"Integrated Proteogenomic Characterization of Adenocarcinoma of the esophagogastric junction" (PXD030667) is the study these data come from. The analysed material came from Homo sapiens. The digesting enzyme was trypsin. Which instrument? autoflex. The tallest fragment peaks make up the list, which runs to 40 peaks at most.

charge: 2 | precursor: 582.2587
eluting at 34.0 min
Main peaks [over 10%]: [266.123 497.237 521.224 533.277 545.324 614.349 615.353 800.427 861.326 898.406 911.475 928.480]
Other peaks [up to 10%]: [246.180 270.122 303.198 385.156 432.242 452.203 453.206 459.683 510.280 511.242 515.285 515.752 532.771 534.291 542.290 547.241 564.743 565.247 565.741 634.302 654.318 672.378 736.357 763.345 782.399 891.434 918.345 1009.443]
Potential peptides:
1) HQWS[Phospho]LEGVK: 0.99
Formula: C49H75N14O17P
Precursor error: -12.3 ppm
Cleavages seen: 6 of 8
Protein: Pro-interleukin-16 (IL16, Q14005)
Organism: Homo sapiens
Neutral mass: 1162.503 Da
Order not fixed by the main ion series: H1-Q2, V8-K9
What each peak is: 246.180 = y2+; 266.123 = b2+; 303.198 = y3+; 432.242 = y4+; 452.203 = b3+; 459.683 = b7++; 521.224 = b4-H3PO4+; 533.277 = parent-H3PO4++; 545.324 = y5+; 614.349 = y6-H3PO4+; 634.302 = b5-H3PO4+; 763.345 = b6-H3PO4+; 800.427 = y7-H3PO4+; 861.326 = b6+; 898.406 = y7+; 918.345 = b7+; 928.480 = y8-H3PO4+; 1009.443 = y8-NH3+